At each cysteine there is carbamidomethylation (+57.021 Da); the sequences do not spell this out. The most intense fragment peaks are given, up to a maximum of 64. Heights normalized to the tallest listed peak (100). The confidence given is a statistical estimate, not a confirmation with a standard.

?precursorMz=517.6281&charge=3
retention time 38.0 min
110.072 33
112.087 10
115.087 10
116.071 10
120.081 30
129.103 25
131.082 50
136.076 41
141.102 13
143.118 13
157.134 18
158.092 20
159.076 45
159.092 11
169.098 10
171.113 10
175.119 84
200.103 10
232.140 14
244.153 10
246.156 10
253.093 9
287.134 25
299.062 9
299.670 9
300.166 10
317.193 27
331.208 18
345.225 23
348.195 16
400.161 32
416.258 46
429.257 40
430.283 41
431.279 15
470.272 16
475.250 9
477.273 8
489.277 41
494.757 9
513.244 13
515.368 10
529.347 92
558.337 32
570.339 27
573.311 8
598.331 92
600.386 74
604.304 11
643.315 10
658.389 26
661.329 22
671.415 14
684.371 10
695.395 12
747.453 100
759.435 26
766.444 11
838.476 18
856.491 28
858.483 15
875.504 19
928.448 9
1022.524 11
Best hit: ALREQPPTELAGLR 0.99
Formula: C67H115N21O21; Calculated monoisotopic mass: 1549.8576 Da; Error: +3.1 ppm; Share of listed intensity explained: 36%; Cleavages seen: 9 of 13; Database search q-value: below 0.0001; Taxon: Streptomyces peucetius
Matched peaks: 598.331 is b(5) | 529.347 is y(5) | 175.119 is y(1) | 416.258 is y(4) | 856.491 is y(8) | 570.339 is a(5) | 759.435 is y(7) | 658.389 is y(6) | 345.225 is y(3) | 158.092 is y(1)-NH3 | 838.476 is y(8)-H2O | 157.134 is a(2) | 470.272 is b(4) | 348.195 is b(6)^2+ | 1022.524 is b(9) | 112.087 is immonium R-NH3 | 299.670 is b(5)^2+ | 477.273 is y(9)^2+

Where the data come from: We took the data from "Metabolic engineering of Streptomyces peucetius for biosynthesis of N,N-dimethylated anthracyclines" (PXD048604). This one is from Streptomyces peucetius subsp. caesius. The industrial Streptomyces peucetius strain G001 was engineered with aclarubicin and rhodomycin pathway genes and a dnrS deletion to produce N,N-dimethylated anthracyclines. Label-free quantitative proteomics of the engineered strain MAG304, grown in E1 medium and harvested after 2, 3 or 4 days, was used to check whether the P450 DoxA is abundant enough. Proteins were proteolysed with trypsin. For these measurements the instrument was Q Exactive HF and fragmentation was done by HCD.